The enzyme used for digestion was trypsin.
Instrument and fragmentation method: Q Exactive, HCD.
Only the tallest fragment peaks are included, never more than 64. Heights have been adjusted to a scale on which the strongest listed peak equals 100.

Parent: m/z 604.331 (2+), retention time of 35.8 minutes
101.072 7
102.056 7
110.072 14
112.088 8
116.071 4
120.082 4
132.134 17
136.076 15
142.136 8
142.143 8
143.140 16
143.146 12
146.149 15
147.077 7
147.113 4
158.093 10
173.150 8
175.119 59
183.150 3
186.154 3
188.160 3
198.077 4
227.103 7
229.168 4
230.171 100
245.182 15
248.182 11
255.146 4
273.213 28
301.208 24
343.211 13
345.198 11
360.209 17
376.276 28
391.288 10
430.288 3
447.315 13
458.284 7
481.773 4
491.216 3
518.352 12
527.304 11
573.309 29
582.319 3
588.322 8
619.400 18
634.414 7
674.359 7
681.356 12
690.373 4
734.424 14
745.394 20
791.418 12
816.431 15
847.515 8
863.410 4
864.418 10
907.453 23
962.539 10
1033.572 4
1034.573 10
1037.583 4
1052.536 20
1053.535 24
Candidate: (+229.16)-APEYTIER (fairly confident)
Formula: C51[13C]4H87N12[15N]O17 | Matched intensity: 38% | Cleavages seen: 5 of 7 | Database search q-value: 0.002
Assignments: 230.171 [whole tag], 175.119 [y1], 273.213 [a1], 301.208 [b1], 907.453 [y7], 136.076 [immonium Y], 681.356 [y5], 791.418 [b5], 527.304 [b3], 158.093 [y1-NH3], 112.088 [immonium R-NH3], 102.056 [immonium E], 690.373 [b4], 491.216 [internal PEYT]